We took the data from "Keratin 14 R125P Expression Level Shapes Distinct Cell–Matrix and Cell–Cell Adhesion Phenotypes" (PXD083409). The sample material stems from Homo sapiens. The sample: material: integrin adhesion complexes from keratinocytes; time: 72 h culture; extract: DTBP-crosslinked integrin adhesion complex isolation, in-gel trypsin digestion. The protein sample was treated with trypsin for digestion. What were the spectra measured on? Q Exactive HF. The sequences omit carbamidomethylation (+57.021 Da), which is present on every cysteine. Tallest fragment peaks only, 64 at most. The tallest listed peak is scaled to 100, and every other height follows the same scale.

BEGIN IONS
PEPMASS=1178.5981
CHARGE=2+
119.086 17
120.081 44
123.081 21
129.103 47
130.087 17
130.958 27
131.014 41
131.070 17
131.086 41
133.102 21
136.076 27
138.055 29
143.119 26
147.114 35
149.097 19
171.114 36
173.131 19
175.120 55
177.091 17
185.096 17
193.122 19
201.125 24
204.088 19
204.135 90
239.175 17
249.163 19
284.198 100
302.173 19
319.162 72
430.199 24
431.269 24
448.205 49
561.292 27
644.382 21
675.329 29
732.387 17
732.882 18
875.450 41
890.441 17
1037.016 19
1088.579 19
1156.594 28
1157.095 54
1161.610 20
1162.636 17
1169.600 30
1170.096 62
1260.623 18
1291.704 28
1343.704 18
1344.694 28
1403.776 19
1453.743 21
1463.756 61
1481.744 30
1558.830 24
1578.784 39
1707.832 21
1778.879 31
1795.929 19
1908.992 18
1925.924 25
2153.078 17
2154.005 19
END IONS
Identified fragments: {"Imm-F": 120.081, "y1-H2O": 129.103, "y1-NH3": 130.087, "a2": 143.119, "y1": 147.114, "b2": 171.114, "internal IS-CO": 173.131, "internal IS": 201.125, "y2": 204.135, "b3": 284.198, "y3": 319.162, "y4-H2O": 430.199, "b4": 431.269, "y4": 448.205, "y5": 561.292, "y6": 675.329, "y13++": 732.387, "y8": 875.450, "y18++": 1037.016, "precursor-H2O++": 1169.600, "precursor-NH3++": 1170.096, "y11": 1291.704, "y13": 1463.756, "b13": 1481.744, "y14": 1578.784, "y15": 1707.832, "y16": 1778.879, "b16": 1795.929, "b17": 1908.992, "y17": 1925.924, "b19": 2153.078}
Best hit: GLLFFAEN[+0.9840]GDRFISLNIEDGK 99%
Modifications: deamidation on N8
Chemical formula: C107H162N26O34
Monoisotopic mass: 2355.1747 Da
Precursor error: +3.0 ppm
From protein: Laminin subunit alpha-3 (LAMA3, Q16787)
Residues: 2633-2653